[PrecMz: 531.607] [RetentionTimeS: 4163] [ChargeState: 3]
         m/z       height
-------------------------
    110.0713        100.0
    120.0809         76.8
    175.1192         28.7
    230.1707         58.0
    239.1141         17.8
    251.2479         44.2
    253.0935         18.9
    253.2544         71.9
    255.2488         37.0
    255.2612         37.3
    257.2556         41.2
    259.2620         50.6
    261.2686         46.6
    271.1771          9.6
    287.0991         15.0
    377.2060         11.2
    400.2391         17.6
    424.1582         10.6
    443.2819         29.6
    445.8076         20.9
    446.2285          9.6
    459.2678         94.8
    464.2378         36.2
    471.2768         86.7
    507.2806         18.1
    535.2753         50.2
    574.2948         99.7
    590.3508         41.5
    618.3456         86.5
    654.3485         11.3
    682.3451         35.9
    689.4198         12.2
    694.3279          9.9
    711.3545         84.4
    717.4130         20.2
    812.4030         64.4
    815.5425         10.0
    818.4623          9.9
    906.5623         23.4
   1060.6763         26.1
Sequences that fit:
- (tmt)-M(ox)SAFVTHDGNLR (confidence 99%)
Formula: C65[13C]4H110N19[15N]O21S
Bond coverage: 9 of 11
Precursor neutral mass: 1591.799 Da
Order taken from the database: G9-L11
Peak labels: H immonium at 110.0713 | F immonium at 120.0809 | y1 at 175.1192 | whole tag at 230.1707 | int. TH at 239.1141 | int. HD at 253.0935 | y2-NH3 at 271.1771 | int. DGN at 287.0991 | b1 at 377.2060 | b2-CH4SO at 400.2391 | int. HDGN at 424.1582 | b2-H2O at 446.2285 | y4 at 459.2678 | b2 at 464.2378 | b3-CH4SO at 471.2768 | a3 at 507.2806 | b3 at 535.2753 | y5 at 574.2948 | b4-CH4SO at 618.3456 | a4 at 654.3485 | b4 at 682.3451 | y6-NH3 at 694.3279 | y6 at 711.3545 | b5-CH4SO at 717.4130 | y7 at 812.4030 | b6-CH4SO at 818.4623

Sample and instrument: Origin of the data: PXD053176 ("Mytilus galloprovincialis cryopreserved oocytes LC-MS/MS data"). Organism of origin: Mytilus galloprovincialis. Sample details: material: oocytes; multiplexed conditions: seawater control, DMSO 1.5 M, ethylene glycol 1.5 M, each cryoprotectant with flash freezing or monitored slow freezing; fraction: 6. Digestion protease: trypsin. Acquisition was done on LTQ Orbitrap Elite.